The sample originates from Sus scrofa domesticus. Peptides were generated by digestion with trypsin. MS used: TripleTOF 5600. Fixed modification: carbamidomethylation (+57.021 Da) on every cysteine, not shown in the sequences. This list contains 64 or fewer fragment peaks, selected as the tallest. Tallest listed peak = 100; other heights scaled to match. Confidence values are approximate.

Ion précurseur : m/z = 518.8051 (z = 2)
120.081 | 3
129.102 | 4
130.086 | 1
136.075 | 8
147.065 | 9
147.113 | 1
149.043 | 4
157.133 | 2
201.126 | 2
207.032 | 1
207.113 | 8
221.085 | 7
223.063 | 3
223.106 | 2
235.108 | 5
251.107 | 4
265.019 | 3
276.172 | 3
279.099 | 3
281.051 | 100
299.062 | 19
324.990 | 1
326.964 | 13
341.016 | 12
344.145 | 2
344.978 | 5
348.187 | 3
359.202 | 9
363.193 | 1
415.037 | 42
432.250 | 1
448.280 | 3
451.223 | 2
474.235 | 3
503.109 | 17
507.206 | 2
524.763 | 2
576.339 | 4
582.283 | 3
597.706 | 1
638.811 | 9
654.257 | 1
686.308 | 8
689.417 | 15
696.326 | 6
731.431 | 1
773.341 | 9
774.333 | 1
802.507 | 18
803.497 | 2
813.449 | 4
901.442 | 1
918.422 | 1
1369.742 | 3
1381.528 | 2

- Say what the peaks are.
  - 147.113: y(1) +K
- 448.280: y(4) +TSI
- 576.339: y(5) +Q
- 689.417: y(6) +L
- 802.507: y(7) +L
- 235.108: b(2) +AY
- 348.187: b(3) +L
- 129.102: y(1)-18
- 130.086: y(1)-17
- 207.113: a(2)
- 136.075: imm(Y)

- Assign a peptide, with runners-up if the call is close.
  AYLLQTSIK [99%]

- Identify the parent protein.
  Radial spoke head 6 homolog A (RSPH6A, A0A287AGL6), residues 212 to 220.